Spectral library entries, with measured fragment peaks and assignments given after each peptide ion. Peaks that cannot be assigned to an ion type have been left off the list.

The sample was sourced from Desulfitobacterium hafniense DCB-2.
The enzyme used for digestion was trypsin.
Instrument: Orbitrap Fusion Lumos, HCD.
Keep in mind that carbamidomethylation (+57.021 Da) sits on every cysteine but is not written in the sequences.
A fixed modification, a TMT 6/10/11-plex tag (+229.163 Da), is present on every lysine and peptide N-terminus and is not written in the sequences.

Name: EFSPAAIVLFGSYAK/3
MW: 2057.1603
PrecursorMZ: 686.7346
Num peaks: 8
120.08 18 immonium F
447.32 31 y2
610.39 18 y3
754.44 19 y5
761.41 45 b5
832.45 100 b6
901.51 34 y6
945.53 19 b7
Match probability: 0.99

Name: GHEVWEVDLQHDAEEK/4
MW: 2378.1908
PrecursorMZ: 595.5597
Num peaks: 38
102.06 23 immonium E
110.07 41 immonium H
159.09 72 immonium W
201.12 19 internal EV-28
212.63 22 b2^2
229.12 7 internal EV
230.17 61 cleaved tag
253.10 17 internal HD
277.15 59 b3^2
287.19 19 b1
316.13 14 internal WE
326.14 8 internal EVD-18
326.69 18 b4^2
344.15 7 internal EVD
376.28 46 y1
396.26 24 a2
419.73 8 b5^2
424.25 88 b2
479.25 21 y6^2
484.25 19 b6^2
487.31 6 y2-18
505.32 33 y2
525.30 21 a3
553.30 100 b3
591.30 9 b8^2
599.82 6 y8^2
624.37 12 a4
634.37 22 y3
652.37 53 b4
657.34 7 y9^2
657.84 7 y9^2 13C
705.40 52 y4
706.87 7 y10^2
707.37 8 y10^2 13C
771.39 8 y11^2
820.43 58 y5
957.49 40 y6
1085.55 6 y7
Match probability: 0.99

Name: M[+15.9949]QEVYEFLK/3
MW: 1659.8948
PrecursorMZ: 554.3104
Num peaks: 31
102.06 13 immonium E
120.08 47 immonium F
136.08 75 immonium Y
201.12 3 internal EV-28
229.12 4 internal EV
230.17 30 cleaved tag
258.11 3 internal QE
265.12 10 internal YE-28
293.12 16 internal YE
376.28 100 y1
377.21 14 b1
441.27 8 b2-64
477.27 2 a2
489.36 70 y2
505.27 21 b2
570.31 37 y7-17^2
606.32 6 a3
634.31 67 b3
636.43 49 y3
669.38 26 b4-64
705.39 9 a4
733.38 56 b4
747.47 10 y4-18
765.48 18 y4
832.45 16 b5-64
868.45 3 a5
896.45 14 b5
928.54 12 y5
961.49 17 b6-64
997.49 3 a6
1025.49 17 b6
Match probability: 0.99

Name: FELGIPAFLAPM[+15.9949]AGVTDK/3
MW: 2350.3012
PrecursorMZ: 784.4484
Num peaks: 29
120.08 27 immonium F
141.10 7 internal PA-28
169.10 23 internal PA
219.08 5 internal M[+15.9949]A
230.17 20 cleaved tag
245.10 31 internal PM[+15.9949]
316.17 13 internal PAF
349.25 5 a1
376.28 40 y1
377.24 8 b1
491.31 16 y2
500.29 10 y8-64^2
506.29 21 b2
532.29 5 y8^2
532.79 6 y8^2 13C
592.36 39 y3
619.37 10 b3
676.39 74 b4
691.42 9 y4
748.44 26 y5
761.48 26 a5
789.48 100 b5
819.49 24 y6
902.52 7 y7-64
957.57 27 b7
999.57 35 y8-64
1063.58 10 y8
1076.64 7 a8
1104.64 14 b8
Match probability: 0.99